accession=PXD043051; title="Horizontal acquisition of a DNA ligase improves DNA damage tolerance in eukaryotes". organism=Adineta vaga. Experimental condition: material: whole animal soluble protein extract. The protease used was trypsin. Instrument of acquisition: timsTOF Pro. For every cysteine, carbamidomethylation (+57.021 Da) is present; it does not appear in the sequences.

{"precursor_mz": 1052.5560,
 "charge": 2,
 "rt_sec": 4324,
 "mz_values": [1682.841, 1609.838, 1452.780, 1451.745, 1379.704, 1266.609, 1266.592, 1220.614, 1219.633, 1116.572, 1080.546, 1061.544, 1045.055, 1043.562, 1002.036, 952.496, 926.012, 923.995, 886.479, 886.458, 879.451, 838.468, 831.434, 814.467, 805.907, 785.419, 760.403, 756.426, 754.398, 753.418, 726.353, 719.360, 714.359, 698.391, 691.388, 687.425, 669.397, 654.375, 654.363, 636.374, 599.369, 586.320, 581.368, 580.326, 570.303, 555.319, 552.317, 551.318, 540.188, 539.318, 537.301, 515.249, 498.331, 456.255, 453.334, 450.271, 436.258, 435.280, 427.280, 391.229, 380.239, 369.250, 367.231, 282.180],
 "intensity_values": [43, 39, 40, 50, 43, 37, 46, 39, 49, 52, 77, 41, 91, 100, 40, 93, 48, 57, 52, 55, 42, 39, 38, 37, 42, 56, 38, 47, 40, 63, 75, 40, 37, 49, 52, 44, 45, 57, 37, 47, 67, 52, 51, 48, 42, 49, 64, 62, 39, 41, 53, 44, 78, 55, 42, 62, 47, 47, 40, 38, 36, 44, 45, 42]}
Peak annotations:
551.32: y4
698.39: y5
785.42: y6
886.46: y7
1080.55: y9
1266.61: y11
1379.70: y12
924.00: y17²⁺
952.50: y18²⁺
1002.04: y19²⁺
555.32: b6
654.38: b7
450.27: b5-H2O
537.30: b6-H2O
636.37: b7-H2O
1043.56: precursor-H2O²⁺
367.23: internal VGPI
581.37: internal PISVAI
Assignment: TVGPISVAIDAGHTSFQLYK, probability 99%
Chemical formula: C96H150N24O29
Precursor mass error: -1.2 ppm
Share of listed intensity explained: 32%
Backbone bonds with an ion: 12 of 19
Precursor neutral mass: 2103.097 Da
Specificity: one end was not made by the enzyme
Order not shown by the fragments: P4-S6, D10-A11, G12-H13, Q17-K20